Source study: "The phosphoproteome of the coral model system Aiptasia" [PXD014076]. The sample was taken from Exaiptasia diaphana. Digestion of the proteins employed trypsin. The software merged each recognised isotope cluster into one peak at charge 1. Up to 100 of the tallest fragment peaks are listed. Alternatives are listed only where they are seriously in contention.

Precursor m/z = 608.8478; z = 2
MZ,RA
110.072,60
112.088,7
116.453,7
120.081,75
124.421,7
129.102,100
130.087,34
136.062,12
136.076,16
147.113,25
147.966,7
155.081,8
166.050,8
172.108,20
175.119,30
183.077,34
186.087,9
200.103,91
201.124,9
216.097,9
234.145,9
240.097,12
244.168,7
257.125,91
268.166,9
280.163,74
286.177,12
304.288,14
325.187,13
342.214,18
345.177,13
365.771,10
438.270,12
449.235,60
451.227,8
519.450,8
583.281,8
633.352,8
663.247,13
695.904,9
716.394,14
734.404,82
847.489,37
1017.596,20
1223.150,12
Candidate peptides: {"AQGLITALSQSK": 0.99}
Theoretical neutral mass: 1215.6823 Da
Matched intensity: 61%
Bonds covered: 8 of 11
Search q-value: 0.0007
From protein: Uncharacterized protein (A0A913WWQ5)
Location: 156-167
Observed mass: 1215.681 Da
Order taken from the database: A1-Q2, A7-L8, S9-Q10
Assigned peaks:
129.102,y1-H2O
257.125,b3
200.103,b2
734.404,y7
449.235,y4
847.489,y8
183.077,b2-NH3
130.087,y1-NH3
147.113,y1
1017.596,y10
172.108,a2
716.394,y7-H2O
345.177,y3-NH3
286.177,internal-ITA
240.097,b3-NH3
234.145,y2
186.087,internal-QG
201.124,internal-LS
268.166,internal-ITA-H2O
216.097,internal-SQ
633.352,y6